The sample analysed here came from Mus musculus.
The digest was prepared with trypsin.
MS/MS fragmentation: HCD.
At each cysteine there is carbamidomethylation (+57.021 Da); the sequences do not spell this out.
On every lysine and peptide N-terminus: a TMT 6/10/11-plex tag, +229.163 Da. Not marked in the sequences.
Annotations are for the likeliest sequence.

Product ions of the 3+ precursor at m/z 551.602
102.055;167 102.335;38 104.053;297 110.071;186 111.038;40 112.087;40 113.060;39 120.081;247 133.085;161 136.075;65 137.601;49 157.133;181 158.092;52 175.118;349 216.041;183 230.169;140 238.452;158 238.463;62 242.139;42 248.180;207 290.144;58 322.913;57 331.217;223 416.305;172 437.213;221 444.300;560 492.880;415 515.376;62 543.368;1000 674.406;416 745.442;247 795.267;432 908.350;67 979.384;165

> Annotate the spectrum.
y1 175.12 | y2 290.14 | y3 437.21 | y5 795.27 | y6 908.35 | y7 979.38 | b1 331.22 | b2 444.30 | b3 543.37 | b4 674.41 | b5 745.44 | y1-NH3 158.09 | a2 416.31 | a3 515.38 | imm(M) 104.05 | imm(R-NH3) 112.09 | imm(F) 120.08 | imm(Y) 136.08 | imm(Y(ph)) 216.04 | whole tag 230.17

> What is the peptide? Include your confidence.
TLVMAIY[Phospho]DFDR - 99%

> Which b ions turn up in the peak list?
b1, b2, b3, b4 and b5.

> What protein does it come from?
Synaptotagmin-2 (Syt2, P46097), residues 224 to 234; number of other genes with the same peptide: 1.

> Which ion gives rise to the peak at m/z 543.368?
Assignment for m/z 543.368: b3, i.e. the first 3 residues (TLV), charge 1+.

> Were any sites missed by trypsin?
It has none.